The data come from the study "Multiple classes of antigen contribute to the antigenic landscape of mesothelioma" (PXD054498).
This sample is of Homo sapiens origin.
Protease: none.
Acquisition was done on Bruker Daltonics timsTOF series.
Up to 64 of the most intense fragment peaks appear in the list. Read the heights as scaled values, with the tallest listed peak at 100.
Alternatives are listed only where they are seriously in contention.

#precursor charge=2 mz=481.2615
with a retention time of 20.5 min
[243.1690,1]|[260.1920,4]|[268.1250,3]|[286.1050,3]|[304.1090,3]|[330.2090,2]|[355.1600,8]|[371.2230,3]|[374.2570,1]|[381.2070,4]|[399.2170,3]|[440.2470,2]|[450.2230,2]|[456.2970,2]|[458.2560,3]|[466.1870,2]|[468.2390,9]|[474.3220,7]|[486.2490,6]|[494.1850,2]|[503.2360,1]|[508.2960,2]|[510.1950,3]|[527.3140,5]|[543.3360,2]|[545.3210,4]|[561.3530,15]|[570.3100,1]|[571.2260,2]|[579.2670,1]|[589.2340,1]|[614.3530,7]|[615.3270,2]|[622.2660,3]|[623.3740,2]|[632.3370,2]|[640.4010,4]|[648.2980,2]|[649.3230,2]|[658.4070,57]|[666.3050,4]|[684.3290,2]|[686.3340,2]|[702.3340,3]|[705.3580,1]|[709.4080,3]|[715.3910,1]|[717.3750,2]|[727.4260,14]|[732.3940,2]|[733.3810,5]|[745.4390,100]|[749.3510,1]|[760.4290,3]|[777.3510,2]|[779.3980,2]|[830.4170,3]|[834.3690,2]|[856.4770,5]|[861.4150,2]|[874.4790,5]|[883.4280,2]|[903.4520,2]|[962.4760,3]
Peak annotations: 243.17 y2-NH3; 260.19 y2; 286.11 b3-H2O; 304.11 b3; 399.22 internal PSTI; 474.32 y4; 527.31 internal PSTIK; 543.34 y5-H2O; 561.35 y5; 571.23 b6-H2O; 589.23 b6; 640.40 y6-H2O; 658.41 y6; 702.33 b7; 727.43 y7-H2O; 745.44 y7; 830.42 b8; 856.48 y8-H2O; 874.48 y8
Peptide: SESPSTIKL
Reliability: 0.99
PTMs: none
Precursor mass error: -4.5 ppm
Bonds covered: 8 of 8
From protein: Mucin-16 (MUC16, Q8WXI7)
Location: 1259-1267
Taxon: Homo sapiens
Residues whose order the peaks leave open: none